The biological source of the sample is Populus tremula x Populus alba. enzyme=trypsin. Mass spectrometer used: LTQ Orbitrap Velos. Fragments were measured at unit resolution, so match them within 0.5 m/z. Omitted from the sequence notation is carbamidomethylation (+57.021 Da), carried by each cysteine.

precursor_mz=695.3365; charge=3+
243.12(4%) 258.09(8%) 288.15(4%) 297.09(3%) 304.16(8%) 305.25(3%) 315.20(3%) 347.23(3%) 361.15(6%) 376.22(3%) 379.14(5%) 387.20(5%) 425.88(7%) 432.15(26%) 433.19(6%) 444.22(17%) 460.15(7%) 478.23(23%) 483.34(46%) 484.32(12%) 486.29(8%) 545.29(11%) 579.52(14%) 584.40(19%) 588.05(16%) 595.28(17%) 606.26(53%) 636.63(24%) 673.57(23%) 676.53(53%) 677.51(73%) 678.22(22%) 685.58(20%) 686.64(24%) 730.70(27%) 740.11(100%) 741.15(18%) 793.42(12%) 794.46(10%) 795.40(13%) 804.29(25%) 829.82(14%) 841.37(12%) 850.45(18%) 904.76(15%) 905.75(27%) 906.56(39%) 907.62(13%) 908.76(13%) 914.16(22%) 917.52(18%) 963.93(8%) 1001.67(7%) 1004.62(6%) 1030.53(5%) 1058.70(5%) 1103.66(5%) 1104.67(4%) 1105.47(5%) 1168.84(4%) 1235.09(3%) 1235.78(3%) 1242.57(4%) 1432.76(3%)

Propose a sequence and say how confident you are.
SAVGYQPTLSTEM[Oxidation]GTLQER (0.99)

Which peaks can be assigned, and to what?
740.11 y13 2+, 606.26 b6, 432.15 y3, 804.29 b8, 478.23 b5, 914.16 y16 2+, 584.40 y10 2+, 850.45 y7, 917.52 b9, 545.29 y4, 963.93 y17 2+, 258.09 b3, 304.16 y2, 425.88 y7 2+, 460.15 b5-H2O, 433.19 y3 iso1, 1004.62 b10, 1105.47 b11, 315.20 b4, 297.09 b4-H2O

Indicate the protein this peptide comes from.
ATP synthase subunit beta, chloroplastic (atpB, A4GYR7, Populus trichocarpa), residues 294 to 312; it is shared, with other genes numbering 5.